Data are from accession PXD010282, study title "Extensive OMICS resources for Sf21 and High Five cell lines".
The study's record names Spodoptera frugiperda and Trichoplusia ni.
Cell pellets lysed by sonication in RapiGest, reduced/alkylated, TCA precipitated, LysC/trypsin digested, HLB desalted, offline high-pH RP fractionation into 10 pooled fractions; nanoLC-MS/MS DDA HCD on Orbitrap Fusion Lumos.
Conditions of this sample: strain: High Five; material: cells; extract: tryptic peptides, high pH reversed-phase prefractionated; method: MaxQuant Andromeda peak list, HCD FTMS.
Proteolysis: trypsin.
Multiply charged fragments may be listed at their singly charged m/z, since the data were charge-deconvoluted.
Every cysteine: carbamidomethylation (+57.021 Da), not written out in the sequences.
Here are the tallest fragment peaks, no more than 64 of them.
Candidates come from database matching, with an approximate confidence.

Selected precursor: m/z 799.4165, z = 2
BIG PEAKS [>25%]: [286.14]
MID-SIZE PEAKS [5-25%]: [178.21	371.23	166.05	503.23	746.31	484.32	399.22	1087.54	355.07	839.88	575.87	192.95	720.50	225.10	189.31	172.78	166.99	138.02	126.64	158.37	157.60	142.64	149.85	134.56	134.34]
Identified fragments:
166.05,y1
503.23,y4
746.31,y6
286.14,b3
399.22,b4
371.23,a4
225.10,internal HS
Call: LGDLLNLLDQHSLM[+15.9949]
Estimated probability: 90%
Theoretical neutral mass: 1596.8181 Da
Mass error: +0.2 ppm
Intensity explained: 49%
Backbone bonds with an ion: 5 of 13
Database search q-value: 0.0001
Species: Trichoplusia ni
Order not fixed by the main ion series: L1-D3, L5-L8, D9-Q10, H11-L13